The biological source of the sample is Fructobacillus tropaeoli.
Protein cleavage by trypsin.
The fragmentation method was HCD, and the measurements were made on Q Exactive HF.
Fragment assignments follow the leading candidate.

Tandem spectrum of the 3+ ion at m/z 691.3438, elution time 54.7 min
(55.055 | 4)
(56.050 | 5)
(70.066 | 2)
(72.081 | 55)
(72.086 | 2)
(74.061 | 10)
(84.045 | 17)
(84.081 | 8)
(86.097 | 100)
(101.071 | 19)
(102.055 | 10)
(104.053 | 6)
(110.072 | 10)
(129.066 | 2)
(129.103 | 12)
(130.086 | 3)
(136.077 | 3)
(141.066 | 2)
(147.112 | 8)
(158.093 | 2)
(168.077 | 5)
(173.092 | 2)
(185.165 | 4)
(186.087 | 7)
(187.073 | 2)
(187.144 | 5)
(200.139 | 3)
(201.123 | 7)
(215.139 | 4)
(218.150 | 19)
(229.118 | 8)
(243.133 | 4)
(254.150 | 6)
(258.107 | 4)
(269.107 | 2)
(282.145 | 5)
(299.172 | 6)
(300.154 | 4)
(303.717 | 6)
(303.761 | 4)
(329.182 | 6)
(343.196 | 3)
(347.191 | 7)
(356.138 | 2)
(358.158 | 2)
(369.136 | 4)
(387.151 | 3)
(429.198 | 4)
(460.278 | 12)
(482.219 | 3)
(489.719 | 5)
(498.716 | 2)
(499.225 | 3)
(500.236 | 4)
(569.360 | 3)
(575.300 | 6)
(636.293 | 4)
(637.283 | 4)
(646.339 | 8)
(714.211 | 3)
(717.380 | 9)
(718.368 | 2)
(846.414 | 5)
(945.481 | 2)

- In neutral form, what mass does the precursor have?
  Multiplying (m/z − 1.00728) by 3 gives a neutral mass of 2071.010 Da.

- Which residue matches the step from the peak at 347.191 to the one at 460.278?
  A residue mass of 113.084, that of leucine or isoleucine (L/I), matches the observed gap of 113.087.

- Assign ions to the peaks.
  imm L/I (86.10); imm V (72.08); y2 (218.15); a1 (101.07); imm E-H2O (84.05); y1-H2O (129.10); y4 (460.28); imm H (110.07); y1(2+) (74.06); imm E (102.06); y7 (717.38); y1 (147.11); int VE (229.12); imm K-NH3 (84.08); y6 (646.34); y2-NH3 (201.12); b2 (186.09); y3 (347.19); imm M (104.05); y5 (575.30); y3-H2O (329.18); b3 (299.17); b2-H2O (168.08); b3-NH3 (282.15); int TL-CO (187.14); y8 (846.41); int LE (243.13); int TL (215.14); int AAD (258.11); int ADLE (429.20); b6-NH3 (637.28); b6-H2O (636.29); int VEA (300.15); b5-H2O (499.23); int QTL (343.20); y2-H2O (200.14); int EAAD (387.15); y1-NH3 (130.09); int SMH (356.14); b9-H2O(2+) (498.72); a2 (158.09); int DLE (358.16); int AD (187.07); int MH (269.11); y9 (945.48)

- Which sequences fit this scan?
  - QGISMHMQTLVEAADLEAK, confident

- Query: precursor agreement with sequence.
  The m/z should be 691.3432 in theory, so the error is +0.8 ppm.

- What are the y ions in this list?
  y1, y2, y3, y4, y5, y6, y7, y8 and y9.

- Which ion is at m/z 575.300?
  m/z 575.300 is y5: the last 5 residues (DLEAK), charge 1+.

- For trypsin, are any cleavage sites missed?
  None were missed.